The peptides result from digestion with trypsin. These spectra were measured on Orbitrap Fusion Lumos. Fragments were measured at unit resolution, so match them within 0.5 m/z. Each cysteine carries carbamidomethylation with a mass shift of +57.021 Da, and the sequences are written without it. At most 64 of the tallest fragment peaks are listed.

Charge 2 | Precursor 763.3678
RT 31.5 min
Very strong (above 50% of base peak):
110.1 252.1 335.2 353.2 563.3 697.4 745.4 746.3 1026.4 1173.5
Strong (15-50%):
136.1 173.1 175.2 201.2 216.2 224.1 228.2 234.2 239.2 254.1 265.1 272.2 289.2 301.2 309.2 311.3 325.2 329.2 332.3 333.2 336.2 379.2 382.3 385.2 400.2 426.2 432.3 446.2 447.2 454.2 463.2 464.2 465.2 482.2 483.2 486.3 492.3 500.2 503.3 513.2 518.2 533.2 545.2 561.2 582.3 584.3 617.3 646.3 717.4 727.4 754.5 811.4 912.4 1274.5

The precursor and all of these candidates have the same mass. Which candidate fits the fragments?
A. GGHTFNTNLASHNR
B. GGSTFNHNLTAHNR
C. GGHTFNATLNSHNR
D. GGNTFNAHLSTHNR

The answer is A, GGHTFNTNLASHNR. How many b and y ions does each candidate match? 14 for A, 4 for B, 11 for C and 8 for D.

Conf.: secure
Peak assignments:
Imm-H: 110.1
y1: 175.2
a3: 224.1
b3-H2O: 234.2
b3: 252.1
y2-NH3: 272.2
y2: 289.2
a4: 325.2
b4-H2O: 335.2
b4: 353.2
y3: 426.2
b5-H2O: 482.2
b5: 500.2
y4: 513.2
y5: 584.3
y6: 697.4
prec-H2O++: 754.5
y7 or b8-H2O: 811.4
y8: 912.4
y9: 1026.4
y10: 1173.5
y11: 1274.5